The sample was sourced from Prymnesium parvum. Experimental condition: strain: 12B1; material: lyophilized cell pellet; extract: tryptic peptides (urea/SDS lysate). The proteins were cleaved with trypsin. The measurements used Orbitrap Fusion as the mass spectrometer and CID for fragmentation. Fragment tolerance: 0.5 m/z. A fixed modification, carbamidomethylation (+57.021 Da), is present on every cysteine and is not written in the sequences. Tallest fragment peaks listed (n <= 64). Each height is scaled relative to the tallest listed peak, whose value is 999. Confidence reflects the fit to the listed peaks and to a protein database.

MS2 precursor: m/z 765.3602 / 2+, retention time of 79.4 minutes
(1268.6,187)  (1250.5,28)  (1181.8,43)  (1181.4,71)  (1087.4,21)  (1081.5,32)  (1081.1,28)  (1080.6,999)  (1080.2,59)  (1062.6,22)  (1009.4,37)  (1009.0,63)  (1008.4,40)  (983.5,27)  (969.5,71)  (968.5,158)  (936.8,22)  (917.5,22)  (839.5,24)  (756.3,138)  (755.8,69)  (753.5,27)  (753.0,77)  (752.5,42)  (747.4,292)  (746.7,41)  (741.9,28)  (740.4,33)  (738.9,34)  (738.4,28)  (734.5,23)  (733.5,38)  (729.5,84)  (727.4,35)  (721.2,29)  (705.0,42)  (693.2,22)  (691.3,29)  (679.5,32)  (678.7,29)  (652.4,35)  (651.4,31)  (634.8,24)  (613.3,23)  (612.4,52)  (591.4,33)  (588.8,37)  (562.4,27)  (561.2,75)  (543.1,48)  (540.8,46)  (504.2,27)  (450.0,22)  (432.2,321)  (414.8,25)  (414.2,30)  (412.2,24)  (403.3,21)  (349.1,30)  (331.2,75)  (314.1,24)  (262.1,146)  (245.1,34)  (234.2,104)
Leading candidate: NFSTPGSSTFTLDR (prob. 99%)
Modified residues: none; Chemical formula: C66H100N18O24; Calculated monoisotopic mass: 1528.7158 Da; Matched intensity: 53%; Bonds covered: 9 of 13; Protein: Major facilitator superfamily (MFS) profile domain-containing protein (AB1Y20_023661, A0AB34JEH1); Location: 4-17; Precursor neutral mass: 1528.706 Da; Order not fixed by the main ion series: N1-F2, G6-S7, L12-R14
Annotation: 403.3 (y3); 504.2 (y4); 651.4 (y5); 752.5 (y6); 839.5 (y7); 983.5 (y9); 1080.6 (y10); 1181.4 (y11); 1268.6 (y12); 262.1 (b2); 349.1 (b3); 691.3 (b7); 1062.6 (y10-H2O); 245.1 (b2-NH3); 331.2 (b3-H2O); 432.2 (b4-H2O); 1008.4 (b10-H2O); 234.2 (a2); 756.3 (parent-H2O++)